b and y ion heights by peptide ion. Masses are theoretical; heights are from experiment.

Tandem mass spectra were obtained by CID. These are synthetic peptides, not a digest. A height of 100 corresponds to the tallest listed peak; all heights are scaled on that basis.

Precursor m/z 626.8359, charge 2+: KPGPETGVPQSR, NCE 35
226.15	31	b2
262.15	4	y2
283.18	4	b3
305.66	1	b6(2+)
322.18	1	y6(2+)
334.17	1	b7(2+)
372.70	1	y7(2+)
380.23	1	b4
390.21	2	y3
432.23	4	b9(2+)
437.22	1	y8(2+)
485.75	33	y9(2+)
487.26	85	y4
496.26	5	b10(2+)
509.27	10	b5
514.26	6	y10(2+)
539.78	3	b11(2+)
562.79	89	y11(2+)
586.33	12	y5
610.32	13	b6
643.35	32	y6
667.34	2	b7
744.40	47	y7
766.41	36	b8
863.46	3	b9
873.44	6	y8
970.50	53	y9
991.52	5	b10
1027.52	100	y10
1078.55	7	b11
1124.57	25	y11

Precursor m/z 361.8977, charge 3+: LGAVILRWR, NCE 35
171.11	4	b2
175.12	1	y1
242.15	1	b3
259.15	1	y3(2+)
315.70	1	y4(2+)
341.22	1	b4
361.20	1	y2
362.25	1	b7(2+)
372.24	3	y5(2+)
454.30	1	b5
455.29	1	b8(2+)
457.29	23	y7(2+)
485.80	100	y8(2+)
517.30	1	y3
567.39	1	b6
630.38	1	y4
842.54	1	y6

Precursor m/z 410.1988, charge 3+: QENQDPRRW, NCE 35
181.10	1	y2(2+)
205.10	1	y1
258.11	1	b2
259.15	1	y3(2+)
307.68	100	y4(2+)
361.20	1	y2
365.19	3	y5(2+)
372.15	1	b3
429.22	1	y6(2+)
486.24	4	y7(2+)
500.21	1	b4
512.75	1	b8(2+)
517.30	1	y3
550.77	1	y8(2+)
614.35	1	y4
615.24	12	b5

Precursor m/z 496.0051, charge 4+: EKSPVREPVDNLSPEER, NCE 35
173.09	1	b3(2+)
175.12	1	y1
217.11	1	y3(2+)
233.14	1	b6(3+)
258.14	1	b2
265.63	37	y4(2+)
271.15	1	b5(2+)
276.15	1	b7(3+)
304.16	2	y2
308.50	1	b8(3+)
309.15	16	y5(2+)
341.53	1	b9(3+)
345.18	1	b3
349.20	1	b6(2+)
365.69	1	y6(2+)
379.87	1	b10(3+)
413.72	1	b7(2+)
417.88	6	b11(3+)
433.20	4	y3
442.23	1	b4
462.25	1	b8(2+)
480.91	2	y12(3+)
516.94	1	b14(3+)
529.76	1	y9(2+)
530.26	100	y4
546.28	1	y14(3+)
559.95	3	b15(3+)
569.30	6	b10(2+)
575.29	1	y15(3+)
578.29	1	y10(2+)
617.29	34	y5
617.99	13	y16(3+)
626.32	32	b11(2+)
642.81	2	y11(2+)
682.86	61	b12(2+)
697.40	1	b6
726.38	39	b13(2+)
730.37	1	y6
770.39	1	y13(2+)
826.44	1	b7
839.43	1	b15(2+)
844.42	4	y7
862.43	3	y15(2+)
923.49	1	b8
926.48	1	y16(2+)
959.44	1	y8
1058.51	1	y9
1251.63	1	b11

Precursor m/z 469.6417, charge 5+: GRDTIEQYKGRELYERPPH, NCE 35
156.08	8	y1
169.43	1	y4(3+)
212.45	1	y5(3+)
214.13	4	b2
253.65	7	y4(2+)
272.15	3	b5(2+)
304.50	3	y7(3+)
318.17	1	y5(2+)
329.16	10	b3
336.67	3	b6(2+)
350.18	6	y3
364.52	1	b9(3+)
383.53	1	b10(3+)
399.54	3	y9(3+)
399.70	3	y6(2+)
400.70	5	b7(2+)
430.20	70	b4
435.56	6	b11(3+)
456.24	13	y7(2+)
461.25	22	y11(3+)
478.58	3	b12(3+)
482.23	1	b8(2+)
506.28	11	y4
515.60	46	y12(3+)
516.27	100	b13(3+)
520.76	2	y8(2+)
543.29	55	b5
558.29	36	y13(3+)
570.63	2	b14(3+)
574.79	6	b10(2+)
598.81	5	y9(2+)
613.64	11	b15(3+)
627.32	41	y10(2+)
635.33	9	y5
639.00	13	y15(3+)
665.67	4	b16(3+)
672.33	28	b6
691.37	18	y11(2+)
698.02	1	b17(3+)
717.36	1	b12(2+)
730.37	1	b18(3+)
772.90	9	y12(2+)
798.39	6	y6
800.39	6	b7
836.93	1	y13(2+)
855.43	1	b14(2+)
901.45	1	y14(2+)
911.47	1	y7
963.45	1	b8
1040.52	1	y8

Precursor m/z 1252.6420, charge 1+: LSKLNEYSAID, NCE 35
405.20	1	y4
442.30	1	b4
556.35	2	b5
568.26	1	y5
685.39	8	b6
697.30	1	y6
811.35	1	y7
848.45	17	b7
924.43	1	y8
935.48	12	b8
1006.52	38	b9
1052.53	10	y9
1119.60	100	b10
1139.56	2	y10

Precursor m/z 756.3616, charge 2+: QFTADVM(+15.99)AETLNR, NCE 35
276.13	7	b2
289.16	14	y2
352.19	1	y6(2+)
377.18	4	b3
402.25	15	y3
425.71	1	y7(2+)
448.22	3	b4
475.24	2	y8(2+)
503.29	64	y4
532.76	1	y9(2+)
563.25	6	b5
568.27	6	y10(2+)
618.80	17	y11(2+)
632.34	32	y5
662.31	8	b6
692.33	4	y12(2+)
703.37	58	y6
809.35	6	b7
850.41	100	y7
880.39	5	b8
949.48	62	y8
1009.43	12	b9
1064.50	49	y9
1110.48	4	b10
1135.54	24	y10
1223.56	4	b11
1236.59	42	y11
1337.60	4	b12
1383.66	1	y12

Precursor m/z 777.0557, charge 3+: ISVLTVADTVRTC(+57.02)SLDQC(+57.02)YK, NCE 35
235.61	1	y3(2+)
299.64	1	y4(2+)
300.19	5	b3
310.18	2	y2
357.15	1	y5(2+)
413.28	8	b4
457.21	1	y7(2+)
470.21	3	y3
514.32	4	b5
537.22	2	y8(2+)
578.34	7	b11(2+)
598.27	8	y4
613.39	10	b6
628.86	4	b12(2+)
665.80	9	y10(2+)
684.43	7	b7
708.88	3	b13(2+)
713.29	13	y5
715.33	11	y11(2+)
752.40	4	b14(2+)
765.86	13	y12(2+)
799.46	3	b8
823.37	39	y13(2+)
826.38	4	y6
858.89	95	y14(2+)
866.45	5	b16(2+)
900.50	4	b9
908.42	56	y15(2+)
913.41	6	y7
930.48	4	b17(2+)
958.95	100	y16(2+)
999.57	2	b10
1010.50	3	b18(2+)
1015.49	65	y17(2+)
1065.02	46	y18(2+)
1073.44	3	y8
1092.03	4	b19(2+)
1108.54	18	y19(2+)
1155.67	2	b11
1174.49	4	y9
1256.72	1	b12
1330.59	1	y10
1429.66	1	y11
1503.78	1	b14